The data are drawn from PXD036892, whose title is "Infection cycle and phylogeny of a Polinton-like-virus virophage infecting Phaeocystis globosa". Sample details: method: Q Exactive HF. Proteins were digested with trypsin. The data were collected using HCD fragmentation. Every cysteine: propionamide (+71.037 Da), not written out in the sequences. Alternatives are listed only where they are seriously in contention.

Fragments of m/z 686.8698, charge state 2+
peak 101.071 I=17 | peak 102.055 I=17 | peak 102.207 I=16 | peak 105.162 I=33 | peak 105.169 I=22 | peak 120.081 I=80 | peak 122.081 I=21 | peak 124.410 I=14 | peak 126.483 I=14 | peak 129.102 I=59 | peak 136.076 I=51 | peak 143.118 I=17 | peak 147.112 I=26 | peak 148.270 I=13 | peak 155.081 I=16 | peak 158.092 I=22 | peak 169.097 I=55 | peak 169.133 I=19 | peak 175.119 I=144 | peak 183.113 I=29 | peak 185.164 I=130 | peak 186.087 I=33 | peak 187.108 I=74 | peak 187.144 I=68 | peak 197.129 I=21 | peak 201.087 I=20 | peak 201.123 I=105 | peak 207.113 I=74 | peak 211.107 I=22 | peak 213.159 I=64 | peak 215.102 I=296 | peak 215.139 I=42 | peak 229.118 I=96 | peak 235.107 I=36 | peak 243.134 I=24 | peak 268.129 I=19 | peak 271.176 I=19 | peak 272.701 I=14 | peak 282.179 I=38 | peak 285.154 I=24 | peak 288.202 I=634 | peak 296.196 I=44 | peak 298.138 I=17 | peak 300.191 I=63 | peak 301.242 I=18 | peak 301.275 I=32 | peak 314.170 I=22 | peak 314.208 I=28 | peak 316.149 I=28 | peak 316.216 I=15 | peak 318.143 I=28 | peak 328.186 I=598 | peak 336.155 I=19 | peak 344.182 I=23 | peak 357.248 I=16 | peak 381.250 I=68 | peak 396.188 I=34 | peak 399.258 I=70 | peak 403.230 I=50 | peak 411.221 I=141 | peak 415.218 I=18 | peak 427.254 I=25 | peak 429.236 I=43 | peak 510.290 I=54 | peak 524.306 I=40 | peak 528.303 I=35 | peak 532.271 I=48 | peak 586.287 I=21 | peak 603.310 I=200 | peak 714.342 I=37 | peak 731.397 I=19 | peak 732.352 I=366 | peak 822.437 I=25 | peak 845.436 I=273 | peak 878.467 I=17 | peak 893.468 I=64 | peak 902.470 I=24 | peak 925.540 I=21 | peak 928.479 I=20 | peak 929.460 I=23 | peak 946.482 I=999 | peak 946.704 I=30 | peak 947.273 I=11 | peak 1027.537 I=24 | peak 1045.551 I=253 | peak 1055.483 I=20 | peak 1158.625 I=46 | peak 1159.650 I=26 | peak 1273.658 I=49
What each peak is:
m/z 102.06: imm. E
m/z 158.09: y1-NH3
m/z 175.12: y1
m/z 183.11: internal VT-H2O
m/z 185.16: internal LV-CO
m/z 187.11: a2
m/z 187.14: internal TI-CO
m/z 197.13: internal TI-H2O
m/z 201.09: internal EA
m/z 201.12: internal VT
m/z 213.16: internal LV
m/z 215.10: b2
m/z 215.14: internal TI
m/z 229.12: internal DL
m/z 243.13: internal IE
m/z 271.18: y2-NH3
m/z 288.20: y2
m/z 296.20: internal LVT-H2O
m/z 300.19: a3
m/z 314.17: internal IEA
m/z 314.21: internal LVT
m/z 328.19: b3
m/z 344.18: internal TIE
m/z 399.26: a4
m/z 403.23: y3
m/z 415.22: internal TIEA
m/z 427.25: b4
m/z 429.24: internal DLVT
m/z 510.29: b5-H2O
m/z 528.30: b5
m/z 532.27: y4
m/z 586.29: y5-NH3
m/z 603.31: y5
m/z 714.34: y6-H2O
m/z 732.35: y6
m/z 845.44: y7
m/z 928.48: y8-H2O
m/z 929.46: y8-NH3
m/z 946.48: y8
m/z 1027.54: y9-H2O
m/z 1045.55: y9
m/z 1158.63: y10
m/z 1273.66: y11
Proposed peptide: VDLVTIEAEDIR
P(correct): 99%
PTMs: none
Formula: C59H101N15O22
Calculated monoisotopic mass: 1371.7246 Da
Bonds covered: 11 of 11
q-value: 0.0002
Protein match: CbbX (cbbX, R9ZVH0)
Location: 271-282